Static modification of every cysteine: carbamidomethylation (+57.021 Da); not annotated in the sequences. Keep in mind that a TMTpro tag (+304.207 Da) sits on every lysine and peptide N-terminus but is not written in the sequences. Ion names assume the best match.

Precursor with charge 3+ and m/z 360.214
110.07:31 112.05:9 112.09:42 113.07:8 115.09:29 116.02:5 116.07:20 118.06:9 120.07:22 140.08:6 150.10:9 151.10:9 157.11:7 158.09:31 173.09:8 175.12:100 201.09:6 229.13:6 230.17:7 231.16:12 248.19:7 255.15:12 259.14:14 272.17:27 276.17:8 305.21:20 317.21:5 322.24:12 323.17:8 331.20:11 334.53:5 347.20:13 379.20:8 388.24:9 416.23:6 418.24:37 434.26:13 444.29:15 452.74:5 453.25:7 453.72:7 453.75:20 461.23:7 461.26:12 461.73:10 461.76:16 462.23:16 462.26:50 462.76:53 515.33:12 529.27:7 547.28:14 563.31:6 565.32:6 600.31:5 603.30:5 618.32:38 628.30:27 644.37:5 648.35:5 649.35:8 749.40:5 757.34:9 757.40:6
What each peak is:
y1: 175.12
y2: 276.17
y3: 347.20
y4: 418.24
y5: 547.28
y6: 618.32
b1^2+: 231.16
b3^2+: 331.20
y1-H2O: 157.11
y1-NH3: 158.09
y2-NH3: 259.14
y5-H2O: 529.27
y6-H2O: 600.31
b2-NH3: 515.33
b3-NH3: 644.37
immonium R-NH3: 112.09
whole tag: 305.21
Top candidate: RAEAATR (very high)
PTMs: only the fixed ones
Elemental formula: C38[13C]7H80N14[15N]2O14
Theoretical neutral mass: 1077.6215 Da
Precursor neutral mass: 1077.620 Da

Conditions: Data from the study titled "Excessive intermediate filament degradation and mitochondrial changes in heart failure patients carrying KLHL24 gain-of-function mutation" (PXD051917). The sample was sourced from Homo sapiens. The protein sample was treated with trypsin for digestion. Fragment spectra were generated by HCD and measured on Orbitrap Exploris 480.